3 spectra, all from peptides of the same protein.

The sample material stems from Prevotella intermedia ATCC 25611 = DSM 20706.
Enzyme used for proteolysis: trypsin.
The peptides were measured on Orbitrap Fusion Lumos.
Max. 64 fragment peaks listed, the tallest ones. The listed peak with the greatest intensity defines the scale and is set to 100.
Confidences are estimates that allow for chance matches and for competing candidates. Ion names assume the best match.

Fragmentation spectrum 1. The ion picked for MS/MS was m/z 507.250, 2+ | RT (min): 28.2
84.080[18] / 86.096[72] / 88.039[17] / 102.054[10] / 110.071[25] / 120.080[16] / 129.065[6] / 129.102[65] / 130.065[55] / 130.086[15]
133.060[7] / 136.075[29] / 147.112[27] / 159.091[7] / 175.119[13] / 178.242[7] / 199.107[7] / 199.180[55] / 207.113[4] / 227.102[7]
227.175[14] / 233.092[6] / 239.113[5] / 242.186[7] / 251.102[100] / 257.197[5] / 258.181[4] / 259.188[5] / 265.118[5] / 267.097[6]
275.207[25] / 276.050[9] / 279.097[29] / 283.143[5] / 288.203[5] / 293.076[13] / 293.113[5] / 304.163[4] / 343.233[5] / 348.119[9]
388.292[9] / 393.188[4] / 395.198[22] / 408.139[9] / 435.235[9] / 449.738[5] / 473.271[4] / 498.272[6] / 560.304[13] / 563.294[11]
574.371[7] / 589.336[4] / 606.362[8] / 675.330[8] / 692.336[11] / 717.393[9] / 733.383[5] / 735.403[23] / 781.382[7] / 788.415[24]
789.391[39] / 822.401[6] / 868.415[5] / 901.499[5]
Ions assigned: 147.112: y1; 275.207: y2; 388.292: y3; 606.362: y4; 735.403: y5; 449.738: y6++; 279.097: b2; 408.139: b3; 129.102: y1-H2O; 130.086: y1-NH3; 257.197: y2-H2O; 258.181: y2-NH3; 589.336: y4-NH3; 717.393: y5-H2O; 88.039: a1; 251.102: a2; 84.080: immonium K-NH3; 86.096: immonium L/I; 102.054: immonium E; 136.075: immonium Y; 159.091: immonium W
Best hit: DYEW(diox)IKK - 0.90

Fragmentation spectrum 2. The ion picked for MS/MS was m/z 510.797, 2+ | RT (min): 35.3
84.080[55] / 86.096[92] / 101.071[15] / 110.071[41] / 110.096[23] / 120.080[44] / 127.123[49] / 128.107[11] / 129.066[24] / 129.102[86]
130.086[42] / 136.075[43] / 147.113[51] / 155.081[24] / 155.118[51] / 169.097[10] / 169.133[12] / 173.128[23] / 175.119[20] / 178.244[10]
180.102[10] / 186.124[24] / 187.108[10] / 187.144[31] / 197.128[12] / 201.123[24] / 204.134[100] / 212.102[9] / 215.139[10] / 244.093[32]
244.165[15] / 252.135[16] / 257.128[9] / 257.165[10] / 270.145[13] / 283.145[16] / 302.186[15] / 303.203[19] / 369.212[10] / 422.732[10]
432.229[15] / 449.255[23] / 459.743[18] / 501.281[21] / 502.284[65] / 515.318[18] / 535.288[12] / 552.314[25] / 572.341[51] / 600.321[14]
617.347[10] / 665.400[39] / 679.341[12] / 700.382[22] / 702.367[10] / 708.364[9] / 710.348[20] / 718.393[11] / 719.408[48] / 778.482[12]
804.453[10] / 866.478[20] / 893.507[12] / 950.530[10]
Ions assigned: 147.113: y1; 204.134: y2; 303.203: y3; 572.341: y6; 719.408: y7; 866.478: y8; 155.118: b1; 302.186: b2; 449.255: b3; 617.347: b5; 718.393: b6; 129.102: y1-H2O; 130.086: y1-NH3; 186.124: y2-H2O; 187.108: y2-NH3; 432.229: b3-NH3; 600.321: b5-NH3; 700.382: b6-H2O; 127.123: a1; 502.284: precursor-NH3++; 169.097: int. PA; 173.128: int. TV-CO; 201.123: int. TV; 252.135: int. PAT-H2O; 270.145: int. PAT; 369.212: int. PATV; 84.080: immonium K-NH3; 120.080: immonium F
Best hit: (+26)-KFFPATVGK - 0.90

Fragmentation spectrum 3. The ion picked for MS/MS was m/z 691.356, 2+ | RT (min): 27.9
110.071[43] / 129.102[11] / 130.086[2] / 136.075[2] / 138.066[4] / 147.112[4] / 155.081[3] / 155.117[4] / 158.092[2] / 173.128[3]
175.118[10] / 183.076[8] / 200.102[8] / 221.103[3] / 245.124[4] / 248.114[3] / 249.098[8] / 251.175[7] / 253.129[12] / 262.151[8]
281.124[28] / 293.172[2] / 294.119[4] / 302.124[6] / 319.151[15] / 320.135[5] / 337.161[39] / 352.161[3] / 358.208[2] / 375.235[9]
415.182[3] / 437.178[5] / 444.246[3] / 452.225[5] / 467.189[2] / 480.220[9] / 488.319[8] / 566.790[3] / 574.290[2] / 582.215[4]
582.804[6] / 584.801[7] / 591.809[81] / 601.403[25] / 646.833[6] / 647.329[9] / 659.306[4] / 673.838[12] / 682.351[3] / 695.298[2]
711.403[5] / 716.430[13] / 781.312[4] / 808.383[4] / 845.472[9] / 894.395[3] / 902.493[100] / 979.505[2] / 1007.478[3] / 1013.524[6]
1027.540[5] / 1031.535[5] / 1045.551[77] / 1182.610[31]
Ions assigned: 175.118: y1; 262.151: y2; 375.235: y3; 488.319: y4; 601.403: y5; 716.430: y6; 845.472: y7; 902.493: y8; 1045.551: y9; 1182.610: y10; 591.809: y10++; 200.102: b2; 337.161: b3; 480.220: b4; 781.312: b7; 894.395: b8; 1007.478: b9; 158.092: y1-NH3; 245.124: y2-NH3; 358.208: y3-NH3; 1027.540: y9-H2O; 582.804: y10-H2O++; 646.833: y11-H2O++; 647.329: y11-NH3++; 183.076: b2-NH3; 319.151: b3-H2O; 320.135: b3-NH3; 452.225: a4; 682.351: precursor-H2O++; 253.129: int. HE(me)-CO; 281.124: int. HE(me); 415.182: int. GEDI; 467.189: int. HE(me)GE; 110.071: immonium H
Best hit: AQHE(me)GEDIIISR - 0.90

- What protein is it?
  Aminomethyltransferase (gcvT, A0A246ET92).

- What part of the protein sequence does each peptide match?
  DYEWIKK (121-127), AQHEGEDIIISR (176-187), KFFPATVGK (343-351).

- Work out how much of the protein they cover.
  covered=28; length=361 residues; coverage=8%